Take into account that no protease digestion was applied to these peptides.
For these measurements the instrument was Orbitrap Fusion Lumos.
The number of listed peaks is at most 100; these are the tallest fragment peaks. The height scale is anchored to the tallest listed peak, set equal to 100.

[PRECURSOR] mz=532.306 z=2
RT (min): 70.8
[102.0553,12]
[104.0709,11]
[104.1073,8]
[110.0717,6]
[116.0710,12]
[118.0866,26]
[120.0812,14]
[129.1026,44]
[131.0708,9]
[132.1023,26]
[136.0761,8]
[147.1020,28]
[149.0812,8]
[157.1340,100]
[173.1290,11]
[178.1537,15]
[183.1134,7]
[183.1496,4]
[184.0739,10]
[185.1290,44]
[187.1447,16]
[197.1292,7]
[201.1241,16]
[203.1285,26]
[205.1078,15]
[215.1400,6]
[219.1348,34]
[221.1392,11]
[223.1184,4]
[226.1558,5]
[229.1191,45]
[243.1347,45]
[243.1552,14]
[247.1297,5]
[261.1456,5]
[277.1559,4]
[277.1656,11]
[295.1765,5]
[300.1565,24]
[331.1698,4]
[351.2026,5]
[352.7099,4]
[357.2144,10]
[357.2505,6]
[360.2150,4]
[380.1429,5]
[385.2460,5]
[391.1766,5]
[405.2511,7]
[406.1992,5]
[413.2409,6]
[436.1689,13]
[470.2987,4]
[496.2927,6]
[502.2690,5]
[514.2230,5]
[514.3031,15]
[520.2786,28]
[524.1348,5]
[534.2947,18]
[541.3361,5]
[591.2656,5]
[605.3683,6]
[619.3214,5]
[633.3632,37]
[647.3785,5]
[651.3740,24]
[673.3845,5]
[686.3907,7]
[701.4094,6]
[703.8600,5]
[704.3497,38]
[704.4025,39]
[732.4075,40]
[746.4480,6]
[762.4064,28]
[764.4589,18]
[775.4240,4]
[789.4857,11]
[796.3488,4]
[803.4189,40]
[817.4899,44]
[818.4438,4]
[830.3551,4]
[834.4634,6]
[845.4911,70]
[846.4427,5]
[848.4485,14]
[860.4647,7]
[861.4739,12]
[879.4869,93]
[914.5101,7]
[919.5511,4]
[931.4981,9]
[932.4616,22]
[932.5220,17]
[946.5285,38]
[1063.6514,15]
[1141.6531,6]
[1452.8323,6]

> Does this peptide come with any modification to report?
No, none.

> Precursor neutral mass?
Multiplying (m/z − 1.00728) by 2 gives a neutral mass of 1062.597 Da.

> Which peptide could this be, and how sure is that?
ALDIKYIEV - 0.99

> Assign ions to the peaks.
118.0866 [y1]; 247.1297 [y2]; 360.2150 [y3]; 651.3740 [y5]; 764.4589 [y6]; 879.4869 [y7]; 185.1290 [b2]; 300.1565 [b3]; 413.2409 [b4]; 541.3361 [b5]; 704.4025 [b6]; 817.4899 [b7]; 946.5285 [b8]; 229.1191 [y2-H2O]; 633.3632 [y5-H2O]; 746.4480 [y6-H2O]; 861.4739 [y7-H2O]; 686.3907 [b6-H2O]; 157.1340 [a2]; 385.2460 [a4]; 789.4857 [a7]; 357.2144 [DIK internal]; 405.2511 [IKY internal]; 406.1992 [YIE internal]; 470.2987 [LDIK internal]; 520.2786 [DIKY internal]; 534.2947 [KYIE internal]; 102.0553 [E immonium]; 136.0761 [Y immonium]
Likely co-fragmented peptide: KMAEMLVEL (2+, m/z 532.28): 132.1023 [y1]; 261.1456 [y2]; 591.2656 [b5]; 704.3497 [b6]; 803.4189 [b7]; 932.4616 [b8]